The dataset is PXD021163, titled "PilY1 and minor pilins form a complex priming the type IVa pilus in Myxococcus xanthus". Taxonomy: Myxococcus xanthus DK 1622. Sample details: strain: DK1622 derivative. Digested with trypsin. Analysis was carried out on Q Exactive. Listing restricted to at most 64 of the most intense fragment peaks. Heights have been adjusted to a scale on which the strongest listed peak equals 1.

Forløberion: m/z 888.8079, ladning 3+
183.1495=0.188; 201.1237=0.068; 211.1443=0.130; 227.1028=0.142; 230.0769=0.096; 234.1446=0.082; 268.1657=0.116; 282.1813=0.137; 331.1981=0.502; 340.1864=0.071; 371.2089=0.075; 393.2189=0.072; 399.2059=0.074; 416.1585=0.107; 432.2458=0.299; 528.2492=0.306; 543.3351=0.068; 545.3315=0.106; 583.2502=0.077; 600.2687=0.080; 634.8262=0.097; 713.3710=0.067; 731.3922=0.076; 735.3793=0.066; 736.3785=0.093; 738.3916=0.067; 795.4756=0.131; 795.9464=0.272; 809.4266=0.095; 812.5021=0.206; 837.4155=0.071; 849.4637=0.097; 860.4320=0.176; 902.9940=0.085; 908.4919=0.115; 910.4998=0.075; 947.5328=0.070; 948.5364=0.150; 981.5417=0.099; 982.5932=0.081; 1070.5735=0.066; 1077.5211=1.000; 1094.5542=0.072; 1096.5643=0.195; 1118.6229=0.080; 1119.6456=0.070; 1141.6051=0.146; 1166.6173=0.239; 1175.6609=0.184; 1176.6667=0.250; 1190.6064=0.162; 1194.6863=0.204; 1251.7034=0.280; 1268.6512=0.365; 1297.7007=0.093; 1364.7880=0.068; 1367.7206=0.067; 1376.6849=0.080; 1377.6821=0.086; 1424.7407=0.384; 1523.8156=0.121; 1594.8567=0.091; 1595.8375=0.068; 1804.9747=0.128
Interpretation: GFKPLGMEPIAVGVTADADHIITPSK (0.99)
Mass error: +1.0 ppm | Matched intensity: 46% | Bond coverage: 17 of 25 | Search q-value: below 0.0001 | Protein match: Beta-ketoacyl synthase family protein (MXAN_5868, Q1D018) | Residues: 360-385 | Organism: Myxococcus xanthus | Residues the ladder does not order: G1-K3, P4-L5, G6-M7, P9-I10, T15-A16, H20-I21, S25-K26
Explained peaks:
183.1495=0.188 = unassigned; 201.1237=0.068 = unassigned; 211.1443=0.130 = unassigned; 227.1028=0.142 = unassigned; 230.0769=0.096 = unassigned; 234.1446=0.082 = y2; 268.1657=0.116 = internal PLG; 282.1813=0.137 = internal PIA; 331.1981=0.502 = y3; 340.1864=0.071 = internal EPI; 371.2089=0.075 = unassigned; 393.2189=0.072 = unassigned; 399.2059=0.074 = internal PLGM; 416.1585=0.107 = unassigned; 432.2458=0.299 = y4; 528.2492=0.306 = internal PLGME; 543.3351=0.068 = b5; 545.3315=0.106 = y5; 583.2502=0.077 = unassigned; 600.2687=0.080 = unassigned; 634.8262=0.097 = y12^2; 713.3710=0.067 = unassigned; 731.3922=0.076 = b7; 735.3793=0.066 = unassigned; 736.3785=0.093 = unassigned; 738.3916=0.067 = unassigned; 795.4756=0.131 = y7; 795.9464=0.272 = unassigned; 809.4266=0.095 = unassigned; 812.5021=0.206 = unassigned; 837.4155=0.071 = unassigned; 849.4637=0.097 = unassigned; 860.4320=0.176 = b8; 902.9940=0.085 = y18^2; 908.4919=0.115 = unassigned; 910.4998=0.075 = y8; 947.5328=0.070 = unassigned; 948.5364=0.150 = unassigned; 981.5417=0.099 = y9; 982.5932=0.081 = unassigned; 1070.5735=0.066 = b10; 1077.5211=1.000 = unassigned; 1094.5542=0.072 = unassigned; 1096.5643=0.195 = y10; 1118.6229=0.080 = unassigned; 1119.6456=0.070 = unassigned; 1141.6051=0.146 = b11; 1166.6173=0.239 = y23^2; 1175.6609=0.184 = unassigned; 1176.6667=0.250 = unassigned; 1190.6064=0.162 = unassigned; 1194.6863=0.204 = unassigned; 1251.7034=0.280 = unassigned; 1268.6512=0.365 = y12; 1297.7007=0.093 = b13; 1364.7880=0.068 = unassigned; 1367.7206=0.067 = y13; 1376.6849=0.080 = unassigned; 1377.6821=0.086 = unassigned; 1424.7407=0.384 = y14; 1523.8156=0.121 = y15; 1594.8567=0.091 = y16; 1595.8375=0.068 = unassigned; 1804.9747=0.128 = y18